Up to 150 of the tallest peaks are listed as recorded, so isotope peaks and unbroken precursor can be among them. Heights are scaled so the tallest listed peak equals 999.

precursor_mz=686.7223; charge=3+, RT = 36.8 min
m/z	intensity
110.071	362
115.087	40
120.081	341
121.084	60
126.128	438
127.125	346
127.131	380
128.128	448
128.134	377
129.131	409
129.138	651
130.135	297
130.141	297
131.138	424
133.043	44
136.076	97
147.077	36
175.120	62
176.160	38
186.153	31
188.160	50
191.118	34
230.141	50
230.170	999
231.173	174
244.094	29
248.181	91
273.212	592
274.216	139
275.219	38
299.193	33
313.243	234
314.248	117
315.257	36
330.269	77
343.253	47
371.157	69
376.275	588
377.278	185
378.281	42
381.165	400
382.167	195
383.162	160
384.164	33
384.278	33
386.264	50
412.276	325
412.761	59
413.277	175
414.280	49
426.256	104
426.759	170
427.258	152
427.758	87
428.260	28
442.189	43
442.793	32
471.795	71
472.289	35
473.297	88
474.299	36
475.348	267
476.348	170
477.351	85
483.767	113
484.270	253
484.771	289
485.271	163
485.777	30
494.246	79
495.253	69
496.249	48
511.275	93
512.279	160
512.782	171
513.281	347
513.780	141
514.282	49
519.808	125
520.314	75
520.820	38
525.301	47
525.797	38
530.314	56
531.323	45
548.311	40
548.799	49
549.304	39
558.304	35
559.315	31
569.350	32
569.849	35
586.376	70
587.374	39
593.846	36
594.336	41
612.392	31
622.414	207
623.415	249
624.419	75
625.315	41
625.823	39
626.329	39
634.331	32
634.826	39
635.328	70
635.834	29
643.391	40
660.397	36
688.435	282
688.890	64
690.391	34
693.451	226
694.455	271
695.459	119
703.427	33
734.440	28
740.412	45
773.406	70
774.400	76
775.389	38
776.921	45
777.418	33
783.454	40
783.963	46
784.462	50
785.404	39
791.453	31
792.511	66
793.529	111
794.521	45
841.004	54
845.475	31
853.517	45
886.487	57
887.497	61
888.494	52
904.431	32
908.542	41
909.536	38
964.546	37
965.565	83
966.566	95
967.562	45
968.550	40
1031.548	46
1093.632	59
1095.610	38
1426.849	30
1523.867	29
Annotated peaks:
- y(1) +K(tmt), 376.275
- y(2) +V, 475.348
- y(3) +F, 622.414
- y(4) +A, 693.451
- y(5) +V, 792.511
- y(7) +GD, 964.546
- b(1) +(tmt)-C(triox), 381.165
- b(2) +L, 494.246
- b(3)++ +K(tmt), 426.256
- b(4)++ +D, 483.767
- b(5)++ +G, 512.279
- b(8)-NH3++, 625.315
- internal DGA, 244.094
- internal K(tmt)DG, 530.314
- internal LK(tmt)D, 586.376
- immonium F, 120.081
- cleaved tag, 230.170
- tag reporter, 126.128
- tag reporter, 127.125
- tag reporter, 127.131
- tag reporter, 128.128
- tag reporter, 128.134
- tag reporter, 129.131
- tag reporter, 129.138
- tag reporter, 130.135
- tag reporter, 130.141
- tag reporter, 131.138
- immonium F 13C, 121.084
- cleaved tag 13C, 231.173
- y(1) 13C, 377.278
- y(1) 13C2, 378.281
- b(1) 13C, 382.167
- y(2) 13C, 476.348
- y(2) 13C2, 477.351
- b(5)++ 13C, 512.782
- internal LK(tmt)D 13C, 587.374
Proposed peptide: (tmt)-C(triox)LK(tmt)DGAGDVAFVK(tmt) - 90%
Share of listed intensity explained: 49%; Source protein: Serotransferrin (TF, P02787); Location: 213-225; Organism: Homo sapiens

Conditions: Organism(s): Homo sapiens. Vitreous lysed with protease and phosphatase inhibitors, acetone-precipitated, trypsin-digested, TMT-labelled, high-pH RP fractionated into 9 fractions, IMAC phosphopeptide enrichment; nanoLC-MS/MS on Orbitrap Exploris 480 with FAIMS, DDA HCD. The sample: material: vitreous humor. Digestion enzyme: trypsin. Instrument: Orbitrap Exploris 480; fragmentation: HCD.